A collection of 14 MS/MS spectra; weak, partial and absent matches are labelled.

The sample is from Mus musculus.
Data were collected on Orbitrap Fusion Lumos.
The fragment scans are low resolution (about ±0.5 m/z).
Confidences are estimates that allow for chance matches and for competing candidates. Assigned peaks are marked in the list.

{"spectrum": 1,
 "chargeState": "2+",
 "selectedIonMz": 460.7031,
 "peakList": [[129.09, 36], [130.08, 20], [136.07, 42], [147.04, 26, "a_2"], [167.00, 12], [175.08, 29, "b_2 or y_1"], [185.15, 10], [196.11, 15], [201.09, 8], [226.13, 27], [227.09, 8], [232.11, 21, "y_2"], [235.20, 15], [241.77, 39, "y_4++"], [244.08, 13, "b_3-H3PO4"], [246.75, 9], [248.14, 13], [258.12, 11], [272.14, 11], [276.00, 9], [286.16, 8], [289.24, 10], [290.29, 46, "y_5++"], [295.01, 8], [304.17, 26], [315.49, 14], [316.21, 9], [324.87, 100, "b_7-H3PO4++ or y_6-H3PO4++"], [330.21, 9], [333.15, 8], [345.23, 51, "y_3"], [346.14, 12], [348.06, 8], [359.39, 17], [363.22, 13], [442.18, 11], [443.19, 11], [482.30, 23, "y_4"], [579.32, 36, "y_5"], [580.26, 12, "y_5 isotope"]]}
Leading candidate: SSS(+79.97)PHLGR (70%); S(+79.97)SSPHLGR (15%); SS(+79.97)SPHLGR (15%)

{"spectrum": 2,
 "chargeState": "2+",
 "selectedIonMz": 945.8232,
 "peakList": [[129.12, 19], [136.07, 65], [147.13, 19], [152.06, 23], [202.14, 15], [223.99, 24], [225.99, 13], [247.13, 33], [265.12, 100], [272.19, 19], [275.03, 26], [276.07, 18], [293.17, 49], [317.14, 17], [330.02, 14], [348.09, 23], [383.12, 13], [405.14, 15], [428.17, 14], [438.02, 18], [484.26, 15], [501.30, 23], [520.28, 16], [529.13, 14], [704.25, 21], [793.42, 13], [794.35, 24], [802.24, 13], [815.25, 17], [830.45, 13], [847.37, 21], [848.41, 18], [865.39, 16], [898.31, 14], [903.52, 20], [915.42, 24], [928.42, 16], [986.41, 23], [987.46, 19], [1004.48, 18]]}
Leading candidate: not identified

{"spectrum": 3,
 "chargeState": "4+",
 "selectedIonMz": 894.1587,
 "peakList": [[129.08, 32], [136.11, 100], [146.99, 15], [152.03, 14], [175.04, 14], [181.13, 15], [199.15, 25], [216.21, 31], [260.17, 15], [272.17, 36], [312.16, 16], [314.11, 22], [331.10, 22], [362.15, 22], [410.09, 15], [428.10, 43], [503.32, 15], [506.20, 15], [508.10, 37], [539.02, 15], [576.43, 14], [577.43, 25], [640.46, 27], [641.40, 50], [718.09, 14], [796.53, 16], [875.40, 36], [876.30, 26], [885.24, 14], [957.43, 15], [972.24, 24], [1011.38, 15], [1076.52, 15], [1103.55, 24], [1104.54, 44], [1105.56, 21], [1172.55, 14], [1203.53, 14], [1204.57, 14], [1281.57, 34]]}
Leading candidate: no peptide assigned

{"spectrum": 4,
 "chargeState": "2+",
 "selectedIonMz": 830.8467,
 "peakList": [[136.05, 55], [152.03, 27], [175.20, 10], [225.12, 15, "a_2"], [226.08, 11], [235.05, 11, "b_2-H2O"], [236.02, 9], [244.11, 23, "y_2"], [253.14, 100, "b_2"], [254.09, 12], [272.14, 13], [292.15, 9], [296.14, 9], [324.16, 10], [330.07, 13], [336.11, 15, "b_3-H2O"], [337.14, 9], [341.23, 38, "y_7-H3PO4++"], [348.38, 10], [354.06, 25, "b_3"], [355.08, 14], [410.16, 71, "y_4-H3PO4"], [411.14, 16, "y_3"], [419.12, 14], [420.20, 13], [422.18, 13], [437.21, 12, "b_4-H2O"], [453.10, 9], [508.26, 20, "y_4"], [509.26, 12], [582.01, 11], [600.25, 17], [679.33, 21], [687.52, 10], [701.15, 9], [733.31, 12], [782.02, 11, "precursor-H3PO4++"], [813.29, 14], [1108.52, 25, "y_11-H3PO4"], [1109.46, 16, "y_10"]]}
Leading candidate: DHTTPSENGDVPS(+79.97)PK (95%)

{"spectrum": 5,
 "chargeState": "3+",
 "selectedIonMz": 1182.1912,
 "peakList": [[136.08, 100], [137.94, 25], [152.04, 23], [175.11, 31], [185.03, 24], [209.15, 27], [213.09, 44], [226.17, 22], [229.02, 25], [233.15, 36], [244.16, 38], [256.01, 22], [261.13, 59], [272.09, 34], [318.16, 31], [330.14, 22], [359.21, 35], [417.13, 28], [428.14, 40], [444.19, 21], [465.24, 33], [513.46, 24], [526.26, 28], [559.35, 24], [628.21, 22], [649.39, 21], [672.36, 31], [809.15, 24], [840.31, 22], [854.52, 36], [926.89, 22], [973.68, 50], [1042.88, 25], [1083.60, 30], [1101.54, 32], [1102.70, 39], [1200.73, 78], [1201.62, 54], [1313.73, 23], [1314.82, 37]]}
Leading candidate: not identified

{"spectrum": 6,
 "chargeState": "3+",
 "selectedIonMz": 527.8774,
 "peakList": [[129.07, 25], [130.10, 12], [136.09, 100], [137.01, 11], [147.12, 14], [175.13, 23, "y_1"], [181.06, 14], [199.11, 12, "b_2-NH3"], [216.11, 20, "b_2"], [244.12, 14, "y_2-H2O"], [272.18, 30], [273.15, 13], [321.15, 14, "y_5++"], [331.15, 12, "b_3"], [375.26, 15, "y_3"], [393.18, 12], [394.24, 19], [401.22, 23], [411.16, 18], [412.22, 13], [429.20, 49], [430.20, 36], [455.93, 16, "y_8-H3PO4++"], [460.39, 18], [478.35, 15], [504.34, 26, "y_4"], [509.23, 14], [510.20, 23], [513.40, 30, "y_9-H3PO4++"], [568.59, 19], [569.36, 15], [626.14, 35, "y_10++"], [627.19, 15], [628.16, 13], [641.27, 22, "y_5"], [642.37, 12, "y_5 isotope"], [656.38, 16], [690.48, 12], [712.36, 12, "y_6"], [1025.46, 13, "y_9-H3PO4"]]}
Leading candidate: SQDQDS(+79.97)EAHELSR (99%)

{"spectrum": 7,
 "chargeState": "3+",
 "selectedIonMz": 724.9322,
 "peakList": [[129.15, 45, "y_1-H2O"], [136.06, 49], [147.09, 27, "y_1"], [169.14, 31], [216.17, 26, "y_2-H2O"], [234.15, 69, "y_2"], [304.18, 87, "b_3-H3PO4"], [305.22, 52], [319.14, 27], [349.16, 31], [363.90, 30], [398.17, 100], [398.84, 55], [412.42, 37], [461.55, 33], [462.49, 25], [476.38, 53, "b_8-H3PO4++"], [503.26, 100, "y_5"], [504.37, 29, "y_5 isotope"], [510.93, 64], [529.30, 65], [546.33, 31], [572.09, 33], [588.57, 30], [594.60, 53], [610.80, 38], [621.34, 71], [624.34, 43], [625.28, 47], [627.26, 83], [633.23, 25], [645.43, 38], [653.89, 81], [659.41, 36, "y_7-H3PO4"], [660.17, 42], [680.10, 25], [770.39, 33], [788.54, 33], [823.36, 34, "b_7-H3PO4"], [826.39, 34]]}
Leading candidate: S(+79.97)PHRS(+79.97)PVQS(+79.97)AESS(+79.97)PTASK (80%); S(+79.97)PHRS(+79.97)PVQS(+79.97)AES(+79.97)SPTASK (15%)

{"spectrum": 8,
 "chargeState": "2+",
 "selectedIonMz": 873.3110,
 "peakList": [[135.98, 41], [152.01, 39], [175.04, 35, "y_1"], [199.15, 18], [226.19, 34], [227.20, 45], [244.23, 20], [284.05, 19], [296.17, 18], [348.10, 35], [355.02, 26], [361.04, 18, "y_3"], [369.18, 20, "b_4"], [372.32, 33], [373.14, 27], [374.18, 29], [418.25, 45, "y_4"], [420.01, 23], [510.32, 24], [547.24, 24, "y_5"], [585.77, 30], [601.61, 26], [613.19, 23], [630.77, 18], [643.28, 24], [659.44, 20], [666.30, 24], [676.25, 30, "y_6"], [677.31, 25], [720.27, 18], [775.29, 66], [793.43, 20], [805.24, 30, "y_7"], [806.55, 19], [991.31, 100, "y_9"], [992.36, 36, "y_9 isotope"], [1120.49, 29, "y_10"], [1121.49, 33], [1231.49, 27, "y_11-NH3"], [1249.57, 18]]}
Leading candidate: GSGS(+79.97)EQEGEEEEGGER (50%); GS(+79.97)GSEQEGEEEEGGER (50%)

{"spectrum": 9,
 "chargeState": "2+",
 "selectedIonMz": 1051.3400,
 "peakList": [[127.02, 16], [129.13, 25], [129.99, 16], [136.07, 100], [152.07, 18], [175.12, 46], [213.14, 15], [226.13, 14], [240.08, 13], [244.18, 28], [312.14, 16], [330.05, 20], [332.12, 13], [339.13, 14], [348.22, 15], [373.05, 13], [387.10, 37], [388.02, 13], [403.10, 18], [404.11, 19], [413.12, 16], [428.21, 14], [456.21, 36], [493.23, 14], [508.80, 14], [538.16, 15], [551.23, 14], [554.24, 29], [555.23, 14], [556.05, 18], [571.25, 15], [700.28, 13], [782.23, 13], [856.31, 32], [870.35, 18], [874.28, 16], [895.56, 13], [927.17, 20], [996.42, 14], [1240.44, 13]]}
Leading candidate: not identified

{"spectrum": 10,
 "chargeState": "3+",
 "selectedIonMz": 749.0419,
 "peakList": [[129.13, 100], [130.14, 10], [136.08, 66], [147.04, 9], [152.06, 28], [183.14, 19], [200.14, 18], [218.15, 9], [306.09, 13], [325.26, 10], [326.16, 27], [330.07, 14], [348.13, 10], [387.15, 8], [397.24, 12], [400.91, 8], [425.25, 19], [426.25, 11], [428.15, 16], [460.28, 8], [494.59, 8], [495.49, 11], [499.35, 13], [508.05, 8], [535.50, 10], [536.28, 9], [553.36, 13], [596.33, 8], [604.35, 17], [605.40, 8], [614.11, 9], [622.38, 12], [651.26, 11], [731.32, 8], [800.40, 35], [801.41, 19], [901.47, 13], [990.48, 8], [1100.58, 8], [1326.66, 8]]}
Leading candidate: unknown

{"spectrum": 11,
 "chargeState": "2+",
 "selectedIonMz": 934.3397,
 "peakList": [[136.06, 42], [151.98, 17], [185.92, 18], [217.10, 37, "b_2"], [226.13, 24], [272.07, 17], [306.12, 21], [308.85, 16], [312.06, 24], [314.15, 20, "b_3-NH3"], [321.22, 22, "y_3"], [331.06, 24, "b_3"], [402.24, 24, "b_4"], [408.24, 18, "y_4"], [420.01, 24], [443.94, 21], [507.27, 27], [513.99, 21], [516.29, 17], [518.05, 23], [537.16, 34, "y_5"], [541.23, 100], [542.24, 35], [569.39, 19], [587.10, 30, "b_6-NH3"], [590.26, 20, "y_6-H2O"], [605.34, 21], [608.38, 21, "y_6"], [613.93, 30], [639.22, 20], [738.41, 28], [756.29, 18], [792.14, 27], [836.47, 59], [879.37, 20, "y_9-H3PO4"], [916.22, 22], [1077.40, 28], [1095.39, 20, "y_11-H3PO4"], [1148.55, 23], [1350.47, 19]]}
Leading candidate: TDNASDASESS(+79.97)DAESSSK (60%); TDNASDASES(+79.97)SDAESSSK (30%); TDNASDAS(+79.97)ESSDAESSSK (5%)

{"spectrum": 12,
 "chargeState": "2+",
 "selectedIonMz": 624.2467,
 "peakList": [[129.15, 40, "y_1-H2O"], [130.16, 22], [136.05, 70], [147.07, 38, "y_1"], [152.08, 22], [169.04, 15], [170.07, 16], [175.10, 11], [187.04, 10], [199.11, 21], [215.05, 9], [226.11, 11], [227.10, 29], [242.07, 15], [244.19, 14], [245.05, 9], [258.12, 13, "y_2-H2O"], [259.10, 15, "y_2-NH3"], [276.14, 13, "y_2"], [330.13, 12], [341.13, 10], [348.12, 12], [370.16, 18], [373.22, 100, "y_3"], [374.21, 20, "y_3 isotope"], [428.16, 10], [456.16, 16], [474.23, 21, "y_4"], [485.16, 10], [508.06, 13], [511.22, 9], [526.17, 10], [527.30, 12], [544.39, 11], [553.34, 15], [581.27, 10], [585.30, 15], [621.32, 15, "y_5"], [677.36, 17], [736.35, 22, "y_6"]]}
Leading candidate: TS(+79.97)DQDFTPEK (65%); T(+79.97)SDQDFTPEK (35%)

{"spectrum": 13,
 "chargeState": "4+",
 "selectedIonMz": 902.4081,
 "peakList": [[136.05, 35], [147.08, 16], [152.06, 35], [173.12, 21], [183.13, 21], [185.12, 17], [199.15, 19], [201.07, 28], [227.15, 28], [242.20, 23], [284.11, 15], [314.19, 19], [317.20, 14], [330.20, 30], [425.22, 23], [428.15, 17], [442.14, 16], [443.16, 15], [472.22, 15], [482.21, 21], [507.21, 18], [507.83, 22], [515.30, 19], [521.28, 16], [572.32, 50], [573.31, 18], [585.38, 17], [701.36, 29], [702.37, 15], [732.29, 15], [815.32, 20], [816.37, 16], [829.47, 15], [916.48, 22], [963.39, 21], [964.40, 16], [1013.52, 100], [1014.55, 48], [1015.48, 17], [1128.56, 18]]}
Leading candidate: unassigned

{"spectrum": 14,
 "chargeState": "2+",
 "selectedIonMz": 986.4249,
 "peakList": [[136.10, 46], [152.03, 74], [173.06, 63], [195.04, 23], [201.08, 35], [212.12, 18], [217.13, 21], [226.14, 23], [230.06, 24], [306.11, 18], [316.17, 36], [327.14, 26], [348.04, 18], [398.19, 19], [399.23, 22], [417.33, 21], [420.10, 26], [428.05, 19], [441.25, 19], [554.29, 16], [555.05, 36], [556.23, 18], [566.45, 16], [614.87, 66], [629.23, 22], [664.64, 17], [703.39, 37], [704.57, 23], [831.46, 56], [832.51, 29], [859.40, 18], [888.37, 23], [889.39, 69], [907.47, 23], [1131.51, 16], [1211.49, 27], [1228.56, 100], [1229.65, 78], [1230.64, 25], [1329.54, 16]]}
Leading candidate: no reliable match